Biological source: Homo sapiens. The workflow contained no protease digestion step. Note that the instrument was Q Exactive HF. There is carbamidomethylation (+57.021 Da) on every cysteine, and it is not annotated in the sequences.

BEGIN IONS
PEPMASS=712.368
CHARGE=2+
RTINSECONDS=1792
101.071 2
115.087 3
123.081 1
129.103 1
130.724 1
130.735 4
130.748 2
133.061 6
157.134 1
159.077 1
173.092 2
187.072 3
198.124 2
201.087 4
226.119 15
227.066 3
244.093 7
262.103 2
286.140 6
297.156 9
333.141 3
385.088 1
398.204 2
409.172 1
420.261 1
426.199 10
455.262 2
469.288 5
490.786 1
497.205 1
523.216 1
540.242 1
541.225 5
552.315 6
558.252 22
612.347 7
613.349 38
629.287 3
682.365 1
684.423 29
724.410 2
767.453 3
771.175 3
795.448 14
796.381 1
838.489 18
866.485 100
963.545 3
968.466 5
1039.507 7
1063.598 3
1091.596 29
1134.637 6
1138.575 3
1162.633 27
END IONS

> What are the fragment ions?
133.061: y1, 262.103: y2, 333.141: y3, 558.252: y5, 629.287: y6, 469.288: b4, 724.410: b7, 795.448: b8, 866.485: b9, 963.545: b10, 1091.596: b11, 1162.633: b12, 244.093: y2-18, 540.242: y5-18, 541.225: y5-17, 157.134: a2, 767.453: a8, 838.489: a9, 1063.598: a11, 1134.637: a12, 159.077: internal-SA, 173.092: internal-AE-28, 198.124: internal-PQ-28, 201.087: internal-AE, 226.119: internal-PQ, 297.156: internal-APQ, 398.204: internal-PSAAA, 426.199: internal-PQAE, 101.071: immonium Q

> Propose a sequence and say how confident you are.
ALQRPSAAAPQAEN - high, 99%